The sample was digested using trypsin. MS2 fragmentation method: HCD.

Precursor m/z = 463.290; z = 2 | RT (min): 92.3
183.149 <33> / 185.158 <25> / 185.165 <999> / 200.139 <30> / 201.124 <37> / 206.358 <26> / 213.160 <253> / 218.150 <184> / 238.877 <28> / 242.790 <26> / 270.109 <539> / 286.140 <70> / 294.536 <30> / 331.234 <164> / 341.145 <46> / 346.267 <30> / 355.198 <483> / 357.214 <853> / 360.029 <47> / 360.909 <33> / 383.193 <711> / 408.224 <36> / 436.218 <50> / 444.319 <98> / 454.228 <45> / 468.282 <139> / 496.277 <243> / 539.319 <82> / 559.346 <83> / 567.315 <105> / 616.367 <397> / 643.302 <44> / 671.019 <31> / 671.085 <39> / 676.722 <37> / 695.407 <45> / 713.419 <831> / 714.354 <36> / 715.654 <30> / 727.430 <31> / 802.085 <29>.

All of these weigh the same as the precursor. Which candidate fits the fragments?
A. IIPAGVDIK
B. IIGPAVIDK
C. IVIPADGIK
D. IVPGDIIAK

(D)

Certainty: almost certain
Assignments: y2 218.150, y3 331.234, y4 444.319, y5 559.346, y6 616.367, y7 713.419, y7^2 357.214, b2 213.160, y2-18 200.139, y2-17 201.124, y7-18 695.407, a2 185.165, int PGD 270.109, int GDI 286.140, int PGDI 383.193, int PGDII 496.277, int PGDIIA 567.315